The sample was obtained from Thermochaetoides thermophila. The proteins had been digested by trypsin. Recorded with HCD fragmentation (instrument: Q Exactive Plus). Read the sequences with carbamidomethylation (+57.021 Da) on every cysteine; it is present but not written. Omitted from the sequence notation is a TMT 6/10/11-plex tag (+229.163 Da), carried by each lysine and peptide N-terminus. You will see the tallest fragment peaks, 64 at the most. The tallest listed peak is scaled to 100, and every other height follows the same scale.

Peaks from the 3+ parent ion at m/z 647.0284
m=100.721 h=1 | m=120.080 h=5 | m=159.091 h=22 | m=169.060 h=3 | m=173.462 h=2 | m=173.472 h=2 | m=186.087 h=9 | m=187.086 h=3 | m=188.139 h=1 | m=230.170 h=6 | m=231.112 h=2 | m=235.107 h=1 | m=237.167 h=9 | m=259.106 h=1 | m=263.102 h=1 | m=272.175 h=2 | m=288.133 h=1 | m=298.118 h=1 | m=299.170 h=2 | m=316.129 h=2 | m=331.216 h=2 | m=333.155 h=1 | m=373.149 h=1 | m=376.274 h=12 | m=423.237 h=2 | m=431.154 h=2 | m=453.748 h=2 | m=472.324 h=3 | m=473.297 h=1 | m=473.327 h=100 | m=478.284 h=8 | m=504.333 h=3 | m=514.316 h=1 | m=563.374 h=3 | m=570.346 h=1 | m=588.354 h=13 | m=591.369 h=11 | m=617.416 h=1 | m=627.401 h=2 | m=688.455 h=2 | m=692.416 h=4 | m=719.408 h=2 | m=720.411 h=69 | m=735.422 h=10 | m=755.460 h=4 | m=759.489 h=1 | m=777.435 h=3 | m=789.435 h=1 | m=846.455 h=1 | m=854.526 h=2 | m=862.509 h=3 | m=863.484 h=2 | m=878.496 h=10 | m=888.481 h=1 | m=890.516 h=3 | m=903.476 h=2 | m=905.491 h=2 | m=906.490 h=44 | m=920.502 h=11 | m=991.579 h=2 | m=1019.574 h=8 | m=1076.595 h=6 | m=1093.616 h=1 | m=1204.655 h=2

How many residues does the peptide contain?
Number of residues: 12.

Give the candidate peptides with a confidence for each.
TFIEWIGQFDPK
Conf.: confident, 99%

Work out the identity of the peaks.
376.274 y1+
473.327 y2+
237.167 y2++
588.354 y3+
735.422 y4+
863.484 y5+
920.502 y6+
331.216 b1+
478.284 b2+
591.369 b3+
720.411 b4+
906.490 b5+
1019.574 b6+
1076.595 b7+
1204.655 b8+
570.346 y3-H2O+
846.455 y5-NH3+
423.237 y5-H2O++
903.476 y6-NH3+
888.481 b5-H2O+
563.374 a3+
692.416 a4+
878.496 a5+
991.579 a6+
186.087 int GQ
235.107 int FD-CO
263.102 int FD
288.133 int EW-CO
298.118 int EW-H2O
299.170 int IGQ
316.129 int EW
333.155 int GQF
120.080 immonium F
159.091 immonium W
230.170 intact tag